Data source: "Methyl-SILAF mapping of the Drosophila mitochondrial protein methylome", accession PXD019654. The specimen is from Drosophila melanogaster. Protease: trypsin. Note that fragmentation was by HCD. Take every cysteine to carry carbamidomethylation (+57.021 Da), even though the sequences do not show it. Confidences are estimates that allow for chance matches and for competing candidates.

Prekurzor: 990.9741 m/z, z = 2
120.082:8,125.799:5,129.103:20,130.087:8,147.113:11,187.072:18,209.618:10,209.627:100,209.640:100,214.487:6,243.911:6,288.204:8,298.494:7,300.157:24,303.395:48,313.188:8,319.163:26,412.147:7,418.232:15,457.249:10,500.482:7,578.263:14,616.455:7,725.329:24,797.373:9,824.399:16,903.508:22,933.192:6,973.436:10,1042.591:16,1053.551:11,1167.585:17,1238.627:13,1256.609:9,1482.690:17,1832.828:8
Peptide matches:
- GELAQDEANTKVFCVGDK (99%)
Modifications: only the fixed ones; Formula: C83H133N23O31S; Mass error: +3.9 ppm; Intensity explained: 41%; Bond coverage: 12 of 17; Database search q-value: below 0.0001; Protein match: ATP synthase subunit gamma, mitochondrial (ATPsyngamma, O01666); Measured neutral mass: 1979.934 Da; Residues whose order the peaks leave open: G1-E2, A4-Q5, D6-E7, T10-K11, G16-D17
Peak annotations: 147.113 = y1, 319.163 = y3, 418.232 = y4, 578.263 = y5, 725.329 = y6, 824.399 = y7, 1053.551 = y9, 1167.585 = y10, 1238.627 = y11, 1482.690 = y13, 187.072 = b2, 300.157 = b3, 1256.609 = b12, 129.103 = y1-H2O, 130.087 = y1-NH3, 797.373 = y14-NH3 2+, 313.188 = LAQ internal, 120.082 = imm(F)